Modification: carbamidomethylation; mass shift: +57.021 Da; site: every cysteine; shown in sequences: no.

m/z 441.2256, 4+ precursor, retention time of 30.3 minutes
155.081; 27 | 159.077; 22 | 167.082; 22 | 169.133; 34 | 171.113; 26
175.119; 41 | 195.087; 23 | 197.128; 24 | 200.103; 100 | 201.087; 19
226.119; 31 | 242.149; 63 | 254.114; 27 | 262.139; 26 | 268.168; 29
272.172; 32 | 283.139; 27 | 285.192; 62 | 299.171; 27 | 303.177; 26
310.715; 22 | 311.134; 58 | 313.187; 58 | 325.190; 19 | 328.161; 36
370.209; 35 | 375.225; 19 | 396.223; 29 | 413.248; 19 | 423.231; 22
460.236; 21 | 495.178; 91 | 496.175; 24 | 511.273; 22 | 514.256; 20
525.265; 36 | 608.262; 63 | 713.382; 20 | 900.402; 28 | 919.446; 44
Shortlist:
1. HGLKVIEDCAQAHGAR | fairly high
PTMs: only the fixed ones; Error: -0.4 ppm; Explained intensity: 10%; Bond coverage: 5 of 15; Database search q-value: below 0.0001; Source protein: Aminotransferase (DegT/DnrJ/EryC1/StrS-family) (Rmet_2724, Q1LJS9); Protein positions: 149-164; Residues the ladder does not order: H1-G2, L3-V5, I6-Q11, A12-H13, G14-A15
Fragment annotation: y1 175.119; y3 303.177; y5 511.273; b2 195.087; b5^2+ 268.168

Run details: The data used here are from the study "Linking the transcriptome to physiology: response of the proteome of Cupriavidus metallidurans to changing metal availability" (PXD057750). Organism: Cupriavidus metallidurans CH34. The sample: medium: Tris-buffered mineral salt medium with sodium gluconate. The digestion used trypsin. Recorded with HCD fragmentation (instrument: Orbitrap Exploris 480).